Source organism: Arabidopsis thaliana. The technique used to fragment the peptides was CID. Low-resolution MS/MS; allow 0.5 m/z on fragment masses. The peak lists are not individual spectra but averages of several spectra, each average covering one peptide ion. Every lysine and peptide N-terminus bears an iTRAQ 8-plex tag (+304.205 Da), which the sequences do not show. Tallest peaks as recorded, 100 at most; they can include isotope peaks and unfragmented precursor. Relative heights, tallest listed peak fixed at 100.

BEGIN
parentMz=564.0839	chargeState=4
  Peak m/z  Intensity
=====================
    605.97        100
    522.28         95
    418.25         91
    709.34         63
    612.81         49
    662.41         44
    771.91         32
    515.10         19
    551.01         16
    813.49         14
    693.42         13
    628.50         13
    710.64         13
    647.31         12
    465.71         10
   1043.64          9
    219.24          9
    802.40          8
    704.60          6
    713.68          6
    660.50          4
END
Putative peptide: IPLSSQLPGDMVFIK
Probability correct: 0.90
Modified residues: only the fixed ones | Elemental formula: C90[13C]14H173N23[15N]2O27S | Bonds covered: 7 of 14 | Protein match: Photosystem II stability/assembly factor HCF136, chloroplastic (HCF136, O82660) | Position in protein: 179-193 | Organism: Arabidopsis thaliana | Order taken from the database: P8-V12, F13-K15
Explained peaks:
418.25,b1+
465.71,b6++
515.10,b2+
522.28,b7++
605.97,y8++
628.50,b3+
662.41,y9++
693.42,y3-H2O+
713.68,b11-H2O++
771.91,b12++
802.40,b5+
813.49,y12++
1043.64,b7+